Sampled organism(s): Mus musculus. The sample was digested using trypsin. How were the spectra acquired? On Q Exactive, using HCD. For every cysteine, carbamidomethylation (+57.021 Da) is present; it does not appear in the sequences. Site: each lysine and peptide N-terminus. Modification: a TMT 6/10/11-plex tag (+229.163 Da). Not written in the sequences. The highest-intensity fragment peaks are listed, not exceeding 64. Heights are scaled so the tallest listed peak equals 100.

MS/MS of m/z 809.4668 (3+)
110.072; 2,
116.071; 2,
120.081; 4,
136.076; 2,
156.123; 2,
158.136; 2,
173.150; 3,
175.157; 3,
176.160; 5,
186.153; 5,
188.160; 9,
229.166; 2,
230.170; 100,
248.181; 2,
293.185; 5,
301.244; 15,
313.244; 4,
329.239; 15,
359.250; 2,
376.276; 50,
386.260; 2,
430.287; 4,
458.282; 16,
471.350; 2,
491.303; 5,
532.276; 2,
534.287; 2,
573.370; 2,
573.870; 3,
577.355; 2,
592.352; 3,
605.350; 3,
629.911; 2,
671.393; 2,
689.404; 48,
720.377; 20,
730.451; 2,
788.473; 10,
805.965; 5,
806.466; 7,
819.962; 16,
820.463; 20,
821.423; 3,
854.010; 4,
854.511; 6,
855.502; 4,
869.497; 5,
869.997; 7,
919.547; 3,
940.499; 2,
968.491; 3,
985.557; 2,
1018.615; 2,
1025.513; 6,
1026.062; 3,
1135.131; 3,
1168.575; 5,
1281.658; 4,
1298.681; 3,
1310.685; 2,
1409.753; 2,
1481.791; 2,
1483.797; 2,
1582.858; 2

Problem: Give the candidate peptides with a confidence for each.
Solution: VEFDTFGE(me)LKVPTDK
Chance of being right: 90%

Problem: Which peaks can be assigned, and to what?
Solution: 376.276 (y1), 491.303 (y2), 592.352 (y3), 689.404 (y4), 788.473 (y5), 573.370 (y6^2), 629.911 (y7^2), 854.010 (y11^2), 329.239 (b1), 458.282 (b2), 605.350 (b3), 720.377 (b4), 821.423 (b5), 968.491 (b6), 1025.513 (b7), 1168.575 (b8), 1281.658 (b9), 819.962 (b10^2), 869.497 (b11^2), 1026.062 (b14^2), 359.250 (y1-NH3), 671.393 (y4-H2O), 301.244 (a1), 430.287 (a2), 577.355 (a3), 940.499 (a6), 471.350 (LK internal), 120.081 (imm F), 230.170 (tag ion), 573.870 (y6^2 13C), 820.463 (b10^2 13C), 854.511 (y11^2 13C), 869.997 (b11^2 13C)

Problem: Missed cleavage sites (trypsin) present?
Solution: Uncut after K10; total 1.

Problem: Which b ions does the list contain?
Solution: b1, b2, b3, b4, b5, b6, b7, b8, b9, b10, b11 and b14.

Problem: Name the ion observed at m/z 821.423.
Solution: The peak at m/z 821.423 is b5: the first 5 residues (VEFDT), charge 1+.